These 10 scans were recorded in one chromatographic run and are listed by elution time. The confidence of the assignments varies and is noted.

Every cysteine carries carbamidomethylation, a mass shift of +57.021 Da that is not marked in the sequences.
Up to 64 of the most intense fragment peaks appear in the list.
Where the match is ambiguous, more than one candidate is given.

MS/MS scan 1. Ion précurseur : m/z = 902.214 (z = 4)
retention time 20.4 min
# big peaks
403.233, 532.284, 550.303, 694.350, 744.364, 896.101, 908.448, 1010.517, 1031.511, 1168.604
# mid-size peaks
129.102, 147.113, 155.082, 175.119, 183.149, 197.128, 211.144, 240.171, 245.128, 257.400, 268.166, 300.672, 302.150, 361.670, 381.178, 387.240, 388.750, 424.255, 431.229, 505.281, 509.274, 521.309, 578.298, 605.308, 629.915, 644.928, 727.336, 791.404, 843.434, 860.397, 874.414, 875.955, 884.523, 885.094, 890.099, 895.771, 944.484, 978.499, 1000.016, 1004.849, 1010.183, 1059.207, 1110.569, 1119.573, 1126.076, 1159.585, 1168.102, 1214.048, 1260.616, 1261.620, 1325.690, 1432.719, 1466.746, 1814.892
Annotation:
m/z 155.082: b2+
m/z 175.119: y1+
m/z 240.171: a3+
m/z 268.166: b3+
m/z 381.178: PPAD internal
m/z 403.233: a4+
m/z 424.255: PPTK internal
m/z 431.229: b4+
m/z 509.274: PPADK internal
m/z 521.309: PPPTK internal
m/z 532.284: y4+
m/z 550.303: a5+
m/z 578.298: b5+
m/z 727.336: y6-NH3+
m/z 744.364: y6+
m/z 843.434: b8+
m/z 944.484: y8+
m/z 1010.183: y28+++
m/z 1010.517: y28+++ iso1
m/z 1031.511: y9+
m/z 1059.207: y29+++
m/z 1110.569: y20-H2O++
m/z 1119.573: y20++
m/z 1168.102: y21++
m/z 1168.604: y21++ iso1
m/z 1260.616: y11+
m/z 1261.620: y11+ iso1
m/z 1814.892: y16+
Peptide call: GPLYFPPADKNAPPPTKPVETQTQSTVPDKNDR
Match confidence: 90%
Also possible: -
Modified residues: none
Intensity explained: 53%
Backbone bonds with an ion: 14 of 32
Residues whose order the peaks leave open: G1-P2, P6-A8, D9-A12, P14-K17, P18-Q22, T23-Q24, T26-V27, P28-D29, K30-D32

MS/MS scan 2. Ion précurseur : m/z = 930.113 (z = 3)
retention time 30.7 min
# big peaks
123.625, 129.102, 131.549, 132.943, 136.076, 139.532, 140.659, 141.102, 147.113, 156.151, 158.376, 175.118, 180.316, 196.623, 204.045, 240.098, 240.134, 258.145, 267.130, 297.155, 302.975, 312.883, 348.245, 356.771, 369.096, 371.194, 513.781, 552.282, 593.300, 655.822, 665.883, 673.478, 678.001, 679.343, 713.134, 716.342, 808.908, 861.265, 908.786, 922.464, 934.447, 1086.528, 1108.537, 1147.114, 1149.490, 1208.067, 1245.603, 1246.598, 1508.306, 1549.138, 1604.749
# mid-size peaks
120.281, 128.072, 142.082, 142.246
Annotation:
m/z 129.102: y1-H2O+
m/z 136.076: imm Y
m/z 147.113: y1+
m/z 258.145: y2-H2O+
m/z 371.194: y7-H2O++
m/z 593.300: b10++
m/z 679.343: b12++
m/z 716.342: b6+
m/z 908.786: precursor-CH4SO+++
m/z 922.464: y8+
m/z 1086.528: b9+
m/z 1108.537: y9+
m/z 1245.603: y10+
m/z 1246.598: y10+ iso1
Peptide call: M[Oxidation]RPSLDIEQVATGEHWYGQQAVEK
Match confidence: 90%
Also possible: -
Modified residues: oxidation on M1
Intensity explained: 37%
Backbone bonds with an ion: 8 of 23
Residues whose order the peaks leave open: M1-D6, I7-Q9, A11-T12, G13-E14, Y17-E23

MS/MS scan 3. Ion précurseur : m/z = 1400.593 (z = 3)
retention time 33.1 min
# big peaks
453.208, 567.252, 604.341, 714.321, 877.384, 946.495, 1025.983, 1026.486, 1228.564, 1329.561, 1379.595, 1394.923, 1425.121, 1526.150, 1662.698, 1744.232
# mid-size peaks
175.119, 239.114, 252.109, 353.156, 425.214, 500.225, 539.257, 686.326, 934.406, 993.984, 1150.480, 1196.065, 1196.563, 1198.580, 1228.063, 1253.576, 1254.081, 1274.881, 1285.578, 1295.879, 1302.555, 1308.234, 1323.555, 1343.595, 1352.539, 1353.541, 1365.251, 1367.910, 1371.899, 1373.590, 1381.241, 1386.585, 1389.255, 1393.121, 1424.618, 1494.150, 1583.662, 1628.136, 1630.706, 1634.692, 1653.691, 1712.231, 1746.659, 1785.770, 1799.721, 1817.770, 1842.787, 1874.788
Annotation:
m/z 175.119: y1+
m/z 353.156: THN internal
m/z 425.214: a4+
m/z 453.208: b4+
m/z 500.225: THNF internal
m/z 539.257: a5+
m/z 567.252: b5+
m/z 604.341: y5+
m/z 686.326: a6+
m/z 714.321: b6+
m/z 877.384: b7+
m/z 934.406: b8+
m/z 946.495: y8+
m/z 993.984: y17-CH4SO++
m/z 1025.983: y17++
m/z 1026.486: y17++ iso1
m/z 1150.480: b10+
m/z 1196.065: y21-CH4SO++
m/z 1196.563: y21-CH4SO++ iso1
m/z 1198.580: y10+
m/z 1228.063: y21++
m/z 1253.576: y22-CH4SO++
m/z 1254.081: y22-CH4SO++ iso1
m/z 1285.578: y22++
m/z 1352.539: b12+
m/z 1353.541: b12+ iso1
m/z 1394.923: precursor-NH3+++
m/z 1424.618: y24++
m/z 1425.121: y24++ iso1
m/z 1653.691: y29-NH3++
Peptide call: VDTHNFYGTDSDYDDSTTDTATM[Oxidation]RFEHDINDNTTIR
Match confidence: 90%
Also possible: -
Modified residues: oxidation on M23
Intensity explained: 51%
Backbone bonds with an ion: 14 of 35
Residues whose order the peaks leave open: V1-H4, T9-D10, S11-D12, Y13-D14, S16-D19, T20-E26, H27-D28, I29-D31, N32-I35

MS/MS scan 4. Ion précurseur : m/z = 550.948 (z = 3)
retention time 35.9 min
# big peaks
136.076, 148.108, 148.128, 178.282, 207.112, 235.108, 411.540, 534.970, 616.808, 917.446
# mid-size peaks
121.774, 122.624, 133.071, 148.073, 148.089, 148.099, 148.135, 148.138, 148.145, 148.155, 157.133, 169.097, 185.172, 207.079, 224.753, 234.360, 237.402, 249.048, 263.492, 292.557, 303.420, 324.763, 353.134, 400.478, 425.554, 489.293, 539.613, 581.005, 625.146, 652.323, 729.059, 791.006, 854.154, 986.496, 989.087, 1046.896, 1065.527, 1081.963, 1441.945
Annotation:
m/z 136.076: imm Y
m/z 207.112: a2+
m/z 235.108: b2+
m/z 616.808: y10++
m/z 652.323: y11++
m/z 917.446: y7+
Peptide call: YAIAPAFTWRPDDK
Match confidence: 90%
Also possible: -
Modified residues: none
Intensity explained: 26%
Backbone bonds with an ion: 4 of 13
Residues whose order the peaks leave open: Y1-A2, P5-F7, T8-K14

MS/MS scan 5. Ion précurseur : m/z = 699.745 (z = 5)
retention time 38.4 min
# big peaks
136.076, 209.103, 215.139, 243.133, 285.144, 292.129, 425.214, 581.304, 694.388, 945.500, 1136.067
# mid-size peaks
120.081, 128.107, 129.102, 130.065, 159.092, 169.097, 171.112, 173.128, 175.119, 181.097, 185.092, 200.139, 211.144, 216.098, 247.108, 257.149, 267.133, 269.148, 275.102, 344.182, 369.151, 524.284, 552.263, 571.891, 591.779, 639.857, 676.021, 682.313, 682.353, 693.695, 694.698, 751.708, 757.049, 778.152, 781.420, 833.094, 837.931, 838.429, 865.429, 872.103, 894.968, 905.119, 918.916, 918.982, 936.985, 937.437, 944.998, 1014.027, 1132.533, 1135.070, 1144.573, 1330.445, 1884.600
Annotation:
m/z 136.076: imm Y
m/z 159.092: imm W
m/z 175.119: y1+
m/z 215.139: a2+
m/z 243.133: b2+
m/z 425.214: y3+
m/z 524.284: y4+
m/z 581.304: y5+
m/z 694.388: y6+
m/z 781.420: y7+
Peptide call: LEYQWTNNIGDAHTIGTRPDNGM[Oxidation]LSLGVSYR
Match confidence: 60%
Also possible: -

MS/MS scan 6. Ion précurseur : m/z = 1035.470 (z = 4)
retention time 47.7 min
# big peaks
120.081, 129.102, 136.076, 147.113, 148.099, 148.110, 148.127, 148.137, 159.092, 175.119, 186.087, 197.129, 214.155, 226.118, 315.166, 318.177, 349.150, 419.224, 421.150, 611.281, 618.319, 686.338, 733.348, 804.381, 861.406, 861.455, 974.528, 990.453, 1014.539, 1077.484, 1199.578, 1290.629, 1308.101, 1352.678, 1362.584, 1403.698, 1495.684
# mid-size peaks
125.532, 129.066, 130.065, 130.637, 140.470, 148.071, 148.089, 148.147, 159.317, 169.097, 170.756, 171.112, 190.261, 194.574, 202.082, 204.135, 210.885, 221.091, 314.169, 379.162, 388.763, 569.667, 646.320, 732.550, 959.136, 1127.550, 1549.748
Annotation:
m/z 120.081: imm F
m/z 129.066: GA internal
m/z 129.102: y1-H2O+
m/z 136.076: imm Y
m/z 147.113: y1+
m/z 159.092: imm W
m/z 171.112: b2+
m/z 186.087: GQ internal
m/z 202.082: NS internal
m/z 221.091: GY internal
m/z 315.166: KGE internal
m/z 318.177: b3+
m/z 349.150: YGQ internal
m/z 379.162: TGYG internal
m/z 419.224: y4+
m/z 618.319: y6+
m/z 733.348: y7+
m/z 804.381: y8+
m/z 861.406: y9+
m/z 974.528: b9+
m/z 990.453: y10+
m/z 1077.484: y11+
m/z 1290.629: b12+
m/z 1362.584: y14+
Peptide call: LGFKGETQINSDLTGYGQWEYNFQGNNSEGADAQTGNK
Match confidence: 90%
Also possible: -
Modified residues: none
Intensity explained: 51%
Backbone bonds with an ion: 13 of 37
Residues whose order the peaks leave open: L1-G2, K4-I9, N10-D12, L13-Q24, G25-N27, A33-Q34, T35-N37

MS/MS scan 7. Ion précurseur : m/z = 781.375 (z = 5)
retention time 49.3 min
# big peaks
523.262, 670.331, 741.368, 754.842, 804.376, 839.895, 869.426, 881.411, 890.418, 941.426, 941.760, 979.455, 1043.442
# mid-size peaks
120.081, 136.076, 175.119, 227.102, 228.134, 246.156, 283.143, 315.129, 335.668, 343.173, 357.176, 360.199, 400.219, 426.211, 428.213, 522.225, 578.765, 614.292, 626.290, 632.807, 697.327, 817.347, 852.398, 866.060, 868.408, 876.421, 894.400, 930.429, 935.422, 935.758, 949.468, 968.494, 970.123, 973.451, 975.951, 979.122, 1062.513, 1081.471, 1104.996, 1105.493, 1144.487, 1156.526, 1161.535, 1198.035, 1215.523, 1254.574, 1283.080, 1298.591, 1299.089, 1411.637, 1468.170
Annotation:
m/z 120.081: imm F
m/z 136.076: imm Y
m/z 175.119: y1+
m/z 227.102: PE internal
m/z 228.134: VQ internal
m/z 246.156: y2+
m/z 315.129: b4+
m/z 335.668: y5++
m/z 343.173: y3-NH3+
m/z 357.176: ADGL internal
m/z 360.199: y3+
m/z 400.219: a5+
m/z 428.213: b5+
m/z 523.262: y4+
m/z 614.292: b6+
m/z 632.807: b11++
m/z 670.331: y5+
m/z 697.327: b12++
m/z 741.368: y6+
m/z 754.842: b13++
m/z 804.376: b14++
m/z 839.895: b15++
m/z 852.398: y7-NH3+
m/z 866.060: b23+++
m/z 869.426: y7+
m/z 881.411: b16-H2O++
m/z 890.418: b16++
m/z 930.429: b17-NH3++
m/z 941.426: b25+++
m/z 941.760: b25+++ iso1
m/z 949.468: y16++
m/z 968.494: y8+
m/z 979.122: b26+++
m/z 979.455: b26+++ iso1
m/z 1062.513: y18++
m/z 1298.591: b23++
m/z 1299.089: b23++ iso1
m/z 1411.637: b25++
m/z 1468.170: b26++
Peptide call: AADGLWEEHRVEDVATPEGFDRDPELVQAFYNAR
Match confidence: 99%
Also possible: -
Modified residues: none
Intensity explained: 80%
Backbone bonds with an ion: 20 of 33
Residues whose order the peaks leave open: A1-G4, E7-V11, P17-E18, G19-D23, P24-E25

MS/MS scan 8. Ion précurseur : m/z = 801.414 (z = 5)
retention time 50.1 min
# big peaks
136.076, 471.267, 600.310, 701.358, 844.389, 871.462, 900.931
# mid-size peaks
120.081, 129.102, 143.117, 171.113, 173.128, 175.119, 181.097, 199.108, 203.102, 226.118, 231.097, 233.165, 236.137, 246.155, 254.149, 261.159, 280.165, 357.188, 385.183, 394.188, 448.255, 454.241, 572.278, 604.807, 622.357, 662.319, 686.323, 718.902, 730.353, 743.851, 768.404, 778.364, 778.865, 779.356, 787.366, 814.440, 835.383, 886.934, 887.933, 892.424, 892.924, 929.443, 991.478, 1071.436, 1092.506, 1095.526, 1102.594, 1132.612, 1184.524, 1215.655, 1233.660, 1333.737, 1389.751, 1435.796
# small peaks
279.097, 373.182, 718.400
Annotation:
m/z 120.081: imm F
m/z 136.076: imm Y
m/z 143.117: IG-CO internal
m/z 171.113: IG internal
m/z 175.119: y1+
m/z 181.097: PT-H2O internal
m/z 199.108: PT internal
m/z 203.102: TE-CO internal
m/z 226.118: PQ internal
m/z 231.097: TE internal
m/z 233.165: a2+
m/z 236.137: y4++
m/z 246.155: y2+
m/z 261.159: b2+
m/z 279.097: DY internal
m/z 357.188: b3-H2O+
m/z 454.241: y4-NH3+
m/z 471.267: y4+
m/z 600.310: y5+
m/z 604.807: b10++
m/z 662.319: b11++
m/z 701.358: y6+
m/z 718.400: y14++
m/z 718.902: y14++ iso1
m/z 743.851: b12++
m/z 778.364: b13-H2O++
m/z 778.865: b13-H2O++ iso1
m/z 787.366: b13++
m/z 814.440: y7+
m/z 835.383: b14-H2O++
m/z 844.389: b14++
m/z 871.462: y8+
m/z 892.424: b15-NH3++
m/z 892.924: b15-NH3++ iso1
m/z 900.931: b15++
m/z 1095.526: b9+
m/z 1215.655: y23++
m/z 1435.796: y14+
Peptide call: LFNNKPDEHLDYSNIPTVVFSHPPIGTVGLTEPQAR
Match confidence: 90%
Also possible: -
Modified residues: none
Intensity explained: 74%
Backbone bonds with an ion: 16 of 35
Residues whose order the peaks leave open: L1-F2, N3-H9, P16-H22, P23-V28, P33-Q34

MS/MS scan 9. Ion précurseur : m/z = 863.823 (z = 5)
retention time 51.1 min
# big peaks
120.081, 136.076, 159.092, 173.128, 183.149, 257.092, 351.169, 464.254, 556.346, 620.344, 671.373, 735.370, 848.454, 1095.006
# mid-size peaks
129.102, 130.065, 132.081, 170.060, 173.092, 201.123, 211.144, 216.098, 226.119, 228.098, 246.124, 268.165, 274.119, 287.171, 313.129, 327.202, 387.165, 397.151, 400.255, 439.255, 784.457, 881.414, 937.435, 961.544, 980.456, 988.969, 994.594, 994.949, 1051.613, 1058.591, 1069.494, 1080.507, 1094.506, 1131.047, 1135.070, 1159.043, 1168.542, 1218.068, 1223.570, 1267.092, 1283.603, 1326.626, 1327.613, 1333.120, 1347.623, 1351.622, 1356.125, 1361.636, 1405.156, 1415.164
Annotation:
m/z 120.081: imm F
m/z 129.102: y1-H2O+
m/z 136.076: imm Y
m/z 159.092: imm W
m/z 246.124: a2+
m/z 268.165: GPL internal
m/z 274.119: b2+
m/z 287.171: y3-CH4SO+
m/z 313.129: b3-H2O+
m/z 327.202: GVLG internal
m/z 351.169: y3+
m/z 400.255: y4-CH4SO+
m/z 439.255: PLID internal
m/z 464.254: y4+
m/z 556.346: y6-CH4SO+
m/z 620.344: y6+
m/z 671.373: y7-CH4SO+
m/z 735.370: y7+
m/z 784.457: y8-CH4SO+
m/z 848.454: y8+
m/z 961.544: y9+
m/z 994.594: y10-CH4SO+
m/z 1051.613: y11-CH4SO+
m/z 1058.591: y10+
m/z 1069.494: b19-NH3++
m/z 1267.092: b22++
Peptide call: WSGTVTVDTTIQEHRDRGDTYNGQFFTSGPLIDGVLGM[Oxidation]K
Match confidence: 60%
Also possible: -

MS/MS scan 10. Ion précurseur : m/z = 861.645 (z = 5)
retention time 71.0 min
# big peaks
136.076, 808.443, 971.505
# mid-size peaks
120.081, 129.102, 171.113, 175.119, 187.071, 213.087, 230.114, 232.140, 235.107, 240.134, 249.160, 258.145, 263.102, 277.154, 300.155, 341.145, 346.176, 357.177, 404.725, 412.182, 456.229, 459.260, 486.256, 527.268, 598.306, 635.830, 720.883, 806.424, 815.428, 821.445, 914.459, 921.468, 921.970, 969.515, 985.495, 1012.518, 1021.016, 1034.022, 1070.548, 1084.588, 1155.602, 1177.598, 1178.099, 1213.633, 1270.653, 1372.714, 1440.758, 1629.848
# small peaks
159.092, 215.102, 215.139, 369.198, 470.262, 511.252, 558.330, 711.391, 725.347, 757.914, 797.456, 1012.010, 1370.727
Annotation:
m/z 120.081: imm F
m/z 136.076: imm Y
m/z 171.113: VA internal
m/z 175.119: y1+
m/z 187.071: GE internal
m/z 213.087: DP internal
m/z 215.102: VD internal
m/z 230.114: AAS internal
m/z 232.140: y2+
m/z 235.107: DF-CO internal
m/z 240.134: b2-H2O+
m/z 249.160: IY-CO internal
m/z 258.145: b2+
m/z 263.102: DF internal
m/z 277.154: IY internal
m/z 300.155: LGE internal
m/z 341.145: PDQ internal
m/z 346.176: PTF internal
m/z 357.177: GLGE internal
m/z 369.198: y3+
m/z 404.725: y8++
m/z 412.182: PDQA internal
m/z 456.229: y4+
m/z 459.260: PTFL internal
m/z 486.256: y9++
m/z 511.252: FYSL internal
m/z 527.268: y5+
m/z 558.330: PTFLV internal
m/z 598.306: y6+
m/z 635.830: y12++
m/z 711.391: y7+
m/z 720.883: y14++
m/z 757.914: b14++
m/z 797.456: b7-H2O+
m/z 806.424: b15-H2O++
m/z 808.443: y8+
m/z 815.428: b15++
m/z 921.468: b17++
m/z 921.970: b17++ iso1
m/z 971.505: y9+
m/z 985.495: b18++
m/z 1012.010: b19-H2O++
m/z 1012.518: b19-H2O++ iso1
m/z 1021.016: b19++
m/z 1070.548: b20++
m/z 1084.588: y10+
m/z 1177.598: b22++
m/z 1178.099: b22++ iso1
m/z 1213.633: y11+
m/z 1270.653: y12+
m/z 1440.758: y14+
m/z 1629.848: b15+
Peptide call: EKPTFLVANKTDGLDPDQAVVDFYSLGLGEIYPIAASHGR
Match confidence: 98%
Also possible: -
Modified residues: none
Intensity explained: 90%
Backbone bonds with an ion: 21 of 39
Residues whose order the peaks leave open: E1-K2, P3-L14, P16-D17, V21-D22, F23-L26, G27-L28

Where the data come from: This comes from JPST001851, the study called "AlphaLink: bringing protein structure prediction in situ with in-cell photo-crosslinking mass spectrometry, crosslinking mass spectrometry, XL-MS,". Origin (species): Escherichia coli. Escherichia coli K12 cells were grown with the photo-reactive amino acid photo-leucine and UV crosslinked in vivo; the membrane fraction was digested and crosslinked peptides enriched by strong cation exchange and size-exclusion chromatography. The crosslinks serve as distance restraints for AlphaLink, a modified AlphaFold2 that integrates experimental contacts into structure prediction. Experimental condition: run type: fraction series; strain: K12; material: cells; treatment: photo-leucine labelling and in-cell UV crosslinking; dose: 0.75 mM photo-leucine; time: 22 h growth; medium: M9 minimal medium with 0.2% glucose; extract: membrane fraction, crosslinked peptides enriched by SCX and SEC; fraction: SCX20_SEC6. The peptides come from proteins digested with trypsin. Analysis was carried out on Orbitrap Fusion Lumos.